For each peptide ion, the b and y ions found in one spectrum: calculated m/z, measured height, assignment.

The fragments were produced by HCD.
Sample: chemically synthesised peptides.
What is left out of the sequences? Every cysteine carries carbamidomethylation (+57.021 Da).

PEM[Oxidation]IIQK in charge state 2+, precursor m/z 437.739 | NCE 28
-----
147.113(100) "y1+",
227.103(40) "b2+",
275.171(30) "y2+",
374.138(68) "b3+",
388.255(28) "y3+",
487.222(78) "b4+",
501.340(16) "y4+",
600.306(38) "b5+",
648.375(46) "y5+",
728.365(16) "b6+",
777.417(68) "y6+"
-----

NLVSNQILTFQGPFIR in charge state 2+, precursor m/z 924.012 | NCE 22
-----
175.119(23) "y1+",
228.134(31) "b2+",
327.203(54) "b3+",
532.324(23) "y4+",
589.346(77) "y5+",
656.336(31) "b6+",
717.404(62) "y6+",
769.420(46) "b7+",
810.449(31) "y14++",
864.473(69) "y7+",
882.504(31) "b8+",
965.520(100) "y8+",
983.552(23) "b9+",
1078.604(100) "y9+",
1191.688(38) "y10+",
1258.679(23) "b11+",
1319.747(15) "y11+",
1520.822(31) "y13+"
-----

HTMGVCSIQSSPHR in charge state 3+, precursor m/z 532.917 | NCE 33
-----
175.119(25) "y1+",
205.119(8) "y3++",
239.114(14) "b2+",
248.635(3) "y4++",
263.626(6) "b5++",
292.151(2) "y5++",
312.178(5) "y2+",
343.641(8) "b6++",
356.180(4) "y6++",
370.154(3) "b3+",
387.157(3) "b7++",
409.231(31) "y3+",
412.722(2) "y7++",
427.176(19) "b4+",
496.263(25) "y4+",
526.244(37) "b5+",
536.254(4) "y9++",
583.295(86) "y5+",
686.275(17) "b6+",
711.353(100) "y6+",
773.307(39) "b7+",
824.437(12) "y7+",
886.391(9) "b8+",
911.469(12) "y8+",
1014.450(1) "b9+",
1071.500(2) "y9+"
-----

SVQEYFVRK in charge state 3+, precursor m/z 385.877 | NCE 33
-----
147.113(12) "y1+",
187.108(21) "b2+",
275.179(15) "y4++",
303.214(38) "y2+",
315.166(6) "b3+",
356.711(18) "y5++",
402.282(71) "y3+",
549.351(100) "y4+",
712.414(71) "y5+",
841.457(24) "y6+"
-----

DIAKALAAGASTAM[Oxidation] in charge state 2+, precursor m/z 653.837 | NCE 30
-----
166.053(100) "y1+",
229.118(23) "b2+",
237.090(78) "y2+",
300.155(7) "b3+",
338.138(19) "y3+",
406.237(16) "b9++",
425.170(15) "y4+",
428.250(6) "b4+",
441.756(16) "b10++",
499.287(17) "b5+",
553.229(12) "y6+",
612.372(19) "b6+",
624.266(13) "y7+",
683.409(20) "b7+",
695.303(9) "y8+",
754.446(16) "b8+",
811.467(19) "b9+",
882.504(23) "b10+",
969.536(9) "b11+",
1007.519(5) "y11+",
1141.621(6) "b13+"
-----

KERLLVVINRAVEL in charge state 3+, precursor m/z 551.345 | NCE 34
-----
132.102(46) "y1+",
261.145(4) "y2+",
264.169(3) "b4++",
320.711(23) "b5++",
360.213(1) "y3+",
370.245(45) "b6++",
407.743(1) "y7++",
414.246(5) "b3+",
419.779(26) "b7++",
476.321(4) "b8++",
527.330(7) "b4+",
587.351(8) "y5+",
611.393(27) "b10++",
640.414(33) "b5+",
646.912(34) "b11++",
696.446(51) "b12++",
697.946(4) "y12++",
701.394(85) "y6+",
739.482(65) "b6+",
760.967(88) "b13++",
762.467(20) "y13++",
814.478(100) "y7+",
838.551(29) "b7+",
913.547(52) "y8+",
1012.615(10) "y9+"
-----

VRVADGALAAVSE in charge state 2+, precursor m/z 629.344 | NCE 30
-----
148.060(16) "y1+",
235.092(67) "y2+",
334.161(8) "y3+",
335.188(4) "b7++",
355.245(2) "b3+",
391.730(51) "b8++",
405.198(2) "y4+",
427.248(100) "b9++",
462.767(29) "b10++",
476.235(1) "y5+",
512.301(3) "b11++",
541.309(8) "b5+",
555.817(5) "b12++",
598.331(2) "b6+",
669.368(28) "b7+",
782.452(32) "b8+",
853.489(30) "b9+",
924.526(77) "b10+",
1023.595(39) "b11+",
1110.627(3) "b12+"
-----

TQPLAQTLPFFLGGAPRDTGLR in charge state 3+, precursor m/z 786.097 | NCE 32
-----
175.119(8) "y1+",
230.114(41) "b2+",
327.166(3) "b3+",
345.224(1) "y3+",
440.250(2) "b4+",
446.272(37) "y4+",
500.270(3) "y10++",
511.287(7) "b5+",
556.812(1) "y11++",
561.299(2) "y5+",
630.346(3) "y12++",
703.881(3) "y13++",
752.407(98) "y14++",
808.949(29) "y15++",
814.453(2) "y7+",
859.473(49) "y16++",
923.502(42) "y17++",
942.512(2) "y9+",
950.531(7) "b9+",
959.021(85) "y18++",
999.533(2) "y10+",
1006.534(1) "b19++",
1015.563(19) "y19++",
1064.089(100) "y20++",
1471.794(3) "b14+",
1503.807(4) "y14+"
-----

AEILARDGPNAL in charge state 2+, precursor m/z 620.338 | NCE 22
-----
132.102(4) "y1+",
201.087(40) "b2+",
203.139(11) "y2+",
314.171(46) "b3+",
385.214(4) "b7++",
414.235(16) "y4+",
427.255(18) "b4+",
462.251(2) "b9++",
463.756(5) "y9++",
471.256(7) "y5+",
498.292(5) "b5+",
519.272(34) "b10++",
520.298(35) "y10++",
554.791(100) "b11++",
584.820(3) "y11++",
586.283(9) "y6+",
654.393(16) "b6+",
742.384(24) "y7+",
769.420(9) "b7+",
813.421(61) "y8+",
826.442(22) "b8+",
926.505(57) "y9+",
1037.537(15) "b10+",
1039.589(26) "y10+",
1108.575(8) "b11+"
-----